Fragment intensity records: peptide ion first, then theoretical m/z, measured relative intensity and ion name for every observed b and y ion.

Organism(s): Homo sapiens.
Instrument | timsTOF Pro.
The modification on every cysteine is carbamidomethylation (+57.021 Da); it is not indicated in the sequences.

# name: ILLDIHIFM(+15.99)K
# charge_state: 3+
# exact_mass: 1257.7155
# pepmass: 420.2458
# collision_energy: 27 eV
Peak m/z|norm. int.|label
554.301|999|y4
294.148|867|y2
346.183|584|y5++
441.217|534|y3
402.725|521|y6++
1032.555|502|y8
460.239|434|y7++
919.471|434|y7
516.781|402|y8++
573.323|352|y9++
691.360|289|y5
455.286|226|b4
804.444|220|y6
705.429|195|b6

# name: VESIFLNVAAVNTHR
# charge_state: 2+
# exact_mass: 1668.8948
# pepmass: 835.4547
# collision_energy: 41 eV
Peak m/z|norm. int.|label
768.411|999|y7
981.522|577|y9
576.303|543|b5
867.480|543|y8
429.234|469|b4
527.268|463|y4
312.178|429|y2
626.337|396|y5
316.150|369|b3
902.498|282|b8
1241.675|261|y11
697.374|181|y6
1094.607|161|y10
1570.834|154|y14
803.430|87|b7

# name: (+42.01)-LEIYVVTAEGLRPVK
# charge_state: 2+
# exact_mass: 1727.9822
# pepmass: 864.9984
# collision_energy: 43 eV
Peak m/z|norm. int.|label
398.229|999|b3
561.292|980|b4
660.360|611|b5
285.145|445|b2
759.429|294|b6
869.520|294|y8
970.568|256|y9
1117.578|230|b10
612.419|226|y5
669.441|204|y6
1069.636|204|y10
499.335|200|y4
1168.705|200|y11
343.234|147|y3
798.483|132|y7
1331.768|109|y12
1386.763|102|b12

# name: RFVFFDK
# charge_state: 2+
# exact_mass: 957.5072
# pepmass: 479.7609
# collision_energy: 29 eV
Peak m/z|norm. int.|label
550.314|999|b4
409.208|408|y3
812.409|397|b6
403.245|217|b3
697.382|210|b5
556.277|109|y4
262.140|94|y2

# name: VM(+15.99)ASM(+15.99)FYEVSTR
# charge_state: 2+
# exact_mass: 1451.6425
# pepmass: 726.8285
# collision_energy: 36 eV
Peak m/z|norm. int.|label
462.267|999|y4
363.199|795|y3
1048.477|496|y8
247.111|472|b2
754.373|393|y6
552.216|385|b5
405.180|354|b4
591.310|354|y5
699.284|354|b6
318.148|322|b3
1206.546|275|y10
1135.509|212|y9
276.167|205|y2
991.390|197|b8
901.441|165|y7

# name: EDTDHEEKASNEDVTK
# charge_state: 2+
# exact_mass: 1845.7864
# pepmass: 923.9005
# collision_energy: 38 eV
Peak m/z|norm. int.|label
248.160|999|y2
792.373|806|y7
984.391|693|b8
598.210|387|b5
347.229|370|y3
1256.503|338|b11
856.296|193|b7
1120.548|161|y10

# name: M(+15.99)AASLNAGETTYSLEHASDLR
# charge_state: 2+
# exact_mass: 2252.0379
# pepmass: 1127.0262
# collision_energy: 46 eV
Peak m/z|norm. int.|label
288.203|999|y2
940.485|730|y8
377.149|596|b4
698.358|579|y6
675.313|411|b7
1190.580|403|y10
290.117|378|b3
490.262|302|y4
827.401|185|y7
1027.517|101|y9
561.299|92|y5